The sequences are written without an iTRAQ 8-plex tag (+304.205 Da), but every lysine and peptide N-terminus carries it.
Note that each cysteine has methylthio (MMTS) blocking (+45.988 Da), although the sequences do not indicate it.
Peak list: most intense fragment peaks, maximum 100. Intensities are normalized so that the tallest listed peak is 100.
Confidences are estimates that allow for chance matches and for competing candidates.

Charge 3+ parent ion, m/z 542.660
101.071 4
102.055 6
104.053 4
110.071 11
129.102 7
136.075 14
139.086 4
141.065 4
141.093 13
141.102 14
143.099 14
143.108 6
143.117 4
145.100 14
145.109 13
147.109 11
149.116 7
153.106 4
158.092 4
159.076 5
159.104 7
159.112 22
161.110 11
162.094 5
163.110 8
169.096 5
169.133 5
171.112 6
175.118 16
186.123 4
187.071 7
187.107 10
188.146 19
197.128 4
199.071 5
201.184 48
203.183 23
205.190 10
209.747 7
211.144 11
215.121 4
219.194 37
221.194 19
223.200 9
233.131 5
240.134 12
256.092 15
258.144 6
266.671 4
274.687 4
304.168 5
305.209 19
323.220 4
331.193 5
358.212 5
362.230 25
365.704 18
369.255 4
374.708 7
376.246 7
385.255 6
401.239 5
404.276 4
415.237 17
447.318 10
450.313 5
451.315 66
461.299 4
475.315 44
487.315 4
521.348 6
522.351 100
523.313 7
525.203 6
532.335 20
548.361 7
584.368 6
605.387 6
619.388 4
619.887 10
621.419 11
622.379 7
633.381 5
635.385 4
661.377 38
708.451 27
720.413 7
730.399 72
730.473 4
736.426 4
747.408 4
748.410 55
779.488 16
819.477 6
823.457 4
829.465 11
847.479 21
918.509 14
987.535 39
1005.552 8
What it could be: {"GIGESVASVAK": "confident"}
Elemental formula: C57[13C]14H124N18[15N]2O22
Monoisotopic mass: 1624.9609 Da
Share of listed intensity explained: 54%
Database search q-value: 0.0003
Precursor neutral mass: 1624.958 Da
Identified fragments: y1+ +K at 451.315, y2+ +A at 522.351, y3+ +V at 621.419, y4+ +S at 708.451, y5+ +A at 779.488, b1+ +G at 362.230, b2+ +I at 475.315, b3+ +G at 532.335, b4+ +E at 661.377, b5+ +S at 748.410, b6+ +V at 847.479, b7+ +A at 918.509, b8+ +S at 1005.552, b5-H2O+ at 730.399, b6-H2O+ at 829.465, b8-H2O+ at 987.535, a2+ at 447.318, a4+ at 633.381, a5+ at 720.413, a6+ at 819.477, internal AS-H2O at 141.065, internal IG-CO at 143.117, internal AS at 159.076, internal SV-CO at 159.112, internal SV-H2O at 169.096, internal IG at 171.112, internal GE at 187.071, internal SV at 187.107, internal SVA-H2O at 240.134, internal SVA at 258.144, E immonium at 102.055, intact tag at 305.209

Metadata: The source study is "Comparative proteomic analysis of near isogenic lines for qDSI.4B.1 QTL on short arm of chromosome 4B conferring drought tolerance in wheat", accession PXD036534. In terms of species, the sample is from Triticum aestivum. Sample details: strain: near-isogenic line pair qDSI.4B.1-8; material: flag leaf; time: 7 days after anthesis; fraction: 8. Digestion enzyme: trypsin. The data come from Q Exactive HF.